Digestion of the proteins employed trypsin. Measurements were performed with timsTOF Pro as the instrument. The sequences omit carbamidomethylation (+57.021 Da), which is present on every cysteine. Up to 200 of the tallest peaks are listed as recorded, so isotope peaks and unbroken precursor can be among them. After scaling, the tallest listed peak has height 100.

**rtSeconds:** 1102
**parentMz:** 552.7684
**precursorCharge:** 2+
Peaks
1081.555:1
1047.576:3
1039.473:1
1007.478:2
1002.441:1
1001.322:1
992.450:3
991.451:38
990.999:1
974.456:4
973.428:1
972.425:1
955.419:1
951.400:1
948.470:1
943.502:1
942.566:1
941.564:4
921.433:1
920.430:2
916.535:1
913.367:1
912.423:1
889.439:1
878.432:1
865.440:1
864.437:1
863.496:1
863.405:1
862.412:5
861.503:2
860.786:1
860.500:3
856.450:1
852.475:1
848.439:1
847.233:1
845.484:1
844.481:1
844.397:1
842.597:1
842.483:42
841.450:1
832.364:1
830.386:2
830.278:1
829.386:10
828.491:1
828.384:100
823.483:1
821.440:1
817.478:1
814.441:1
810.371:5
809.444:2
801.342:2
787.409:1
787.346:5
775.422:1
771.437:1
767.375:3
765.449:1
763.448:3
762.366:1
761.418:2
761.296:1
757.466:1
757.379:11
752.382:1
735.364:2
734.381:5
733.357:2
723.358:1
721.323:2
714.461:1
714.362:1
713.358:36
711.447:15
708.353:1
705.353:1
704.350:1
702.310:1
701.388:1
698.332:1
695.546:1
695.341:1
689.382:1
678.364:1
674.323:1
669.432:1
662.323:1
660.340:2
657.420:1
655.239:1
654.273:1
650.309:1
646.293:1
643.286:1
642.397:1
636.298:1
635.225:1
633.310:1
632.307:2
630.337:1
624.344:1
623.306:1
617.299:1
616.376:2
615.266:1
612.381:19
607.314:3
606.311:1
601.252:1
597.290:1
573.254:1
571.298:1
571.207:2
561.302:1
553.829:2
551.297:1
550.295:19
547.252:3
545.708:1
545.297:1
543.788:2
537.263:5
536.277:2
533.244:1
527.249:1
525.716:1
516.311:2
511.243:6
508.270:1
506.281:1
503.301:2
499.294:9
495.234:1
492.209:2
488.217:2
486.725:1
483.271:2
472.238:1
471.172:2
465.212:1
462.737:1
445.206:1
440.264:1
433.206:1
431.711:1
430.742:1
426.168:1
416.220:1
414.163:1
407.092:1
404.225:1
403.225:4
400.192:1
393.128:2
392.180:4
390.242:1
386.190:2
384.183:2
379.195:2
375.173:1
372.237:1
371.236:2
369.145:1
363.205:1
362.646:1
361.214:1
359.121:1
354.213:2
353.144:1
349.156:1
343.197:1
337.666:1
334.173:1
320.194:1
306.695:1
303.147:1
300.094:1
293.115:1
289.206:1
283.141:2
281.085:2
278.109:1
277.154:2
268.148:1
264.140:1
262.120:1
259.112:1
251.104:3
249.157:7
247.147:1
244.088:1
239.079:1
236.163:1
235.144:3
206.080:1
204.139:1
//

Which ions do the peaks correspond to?
a2 249.16
b2 277.15
b3 392.18
y3 403.23
y3 13C 404.23
y4 550.30
y4 13C 551.30
y5-H2O 695.34
b5 702.31
y5 713.36
y5 13C 714.36
y6-H2O 810.37
y6 828.38
y6 13C 829.39
y6 13C2 830.39
y7 991.45
y7 13C 992.45

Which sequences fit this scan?
LYDYFVER (very strong)

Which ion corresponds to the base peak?
What appears at m/z 828.384 is y6, namely the last 6 residues (DYFVER), charge 1+.

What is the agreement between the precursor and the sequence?
-5.9 ppm, based on a calculated m/z of 552.7717.

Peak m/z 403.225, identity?
The peak at m/z 403.225 is assigned to y3, which represents the last 3 residues (VER), charge 1+.